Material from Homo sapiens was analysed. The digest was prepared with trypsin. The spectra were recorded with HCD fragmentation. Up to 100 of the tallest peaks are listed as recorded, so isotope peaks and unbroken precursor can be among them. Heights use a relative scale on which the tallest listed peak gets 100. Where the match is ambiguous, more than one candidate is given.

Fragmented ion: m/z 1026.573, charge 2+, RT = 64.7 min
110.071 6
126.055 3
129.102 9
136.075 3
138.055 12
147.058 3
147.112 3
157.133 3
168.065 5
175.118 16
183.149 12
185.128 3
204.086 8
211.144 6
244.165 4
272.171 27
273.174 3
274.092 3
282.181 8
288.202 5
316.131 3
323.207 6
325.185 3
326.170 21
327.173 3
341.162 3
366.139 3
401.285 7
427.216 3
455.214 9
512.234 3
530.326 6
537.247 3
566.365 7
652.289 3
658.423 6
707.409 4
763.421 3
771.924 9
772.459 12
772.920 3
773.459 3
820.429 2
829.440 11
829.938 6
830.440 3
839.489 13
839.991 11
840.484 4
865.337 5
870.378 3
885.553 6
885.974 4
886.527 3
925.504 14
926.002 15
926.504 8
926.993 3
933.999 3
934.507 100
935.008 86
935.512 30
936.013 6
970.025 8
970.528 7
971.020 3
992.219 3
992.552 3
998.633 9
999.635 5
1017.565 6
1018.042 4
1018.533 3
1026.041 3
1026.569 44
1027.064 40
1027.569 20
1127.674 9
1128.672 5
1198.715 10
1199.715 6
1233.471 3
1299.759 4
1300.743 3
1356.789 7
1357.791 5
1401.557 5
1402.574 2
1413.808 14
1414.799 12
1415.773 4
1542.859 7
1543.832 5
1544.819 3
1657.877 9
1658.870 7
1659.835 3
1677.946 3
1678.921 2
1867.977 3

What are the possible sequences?
LAPLN[Deamidated]EGGTAELLNKEILR [99%]

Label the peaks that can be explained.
[(934.507, "y17++"), (935.008, "y17++ isotope"), (1026.569, "p++"), (1027.064, "p++ isotope"), (935.512, "y17++ 2nd isotope"), (326.170, "PLN[Deamidated] internal"), (1027.569, "p++ 2nd isotope"), (175.118, "y1"), (926.002, "y17-H2O++ isotope"), (1413.808, "y13"), (925.504, "y17-H2O++"), (772.459, "y6"), (183.149, "PL-CO internal"), (829.440, "y15++"), (1198.715, "y10"), (455.214, "PLN[Deamidated]E internal"), (1127.674, "y9"), (771.924, "y14++"), (1657.877, "y15"), (998.633, "y8"), (926.504, "y17-H2O++ 2nd isotope"), (970.025, "y18++"), (282.181, "b3"), (401.285, "y3"), (970.528, "y18++ isotope"), (1542.859, "y14"), (1658.870, "y15 isotope"), (1356.789, "y12"), (885.553, "y7"), (211.144, "PL internal"), (936.013, "y17++ 3rd isotope"), (829.938, "y15++ isotope"), (658.423, "y5"), (530.326, "y4"), (1199.715, "y10 isotope"), (1017.565, "p-H2O++"), (1128.672, "y9 isotope"), (1357.791, "y12 isotope"), (999.635, "y8 isotope"), (288.202, "y2"), (707.409, "y13++"), (1299.759, "y11"), (885.974, "y16++"), (1018.042, "p-NH3++"), (157.133, "a2"), (327.173, "PLN[Deamidated] internal isotope"), (1867.977, "y17"), (185.128, "b2"), (830.440, "y15++ 2nd isotope"), (773.459, "y6 isotope"), (763.421, "y14-NH3++"), (512.234, "PLN[Deamidated]EG internal"), (820.429, "y15-H2O++")]

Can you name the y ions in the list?
y1, y2, y3, y4, y5, y6, y7, y8, y9, y10, y11, y12, y13, y14, y15, y16, y17 and y18.

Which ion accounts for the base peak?
That peak, m/z 934.507, is y17++: the last 17 residues (PLNEGGTAELLNKEILR), charge 2+.

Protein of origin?
Leucine zipper transcription factor-like protein 1 (LZTFL1, Q9NQ48), residues 138 to 156.

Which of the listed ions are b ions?
b2 and b3.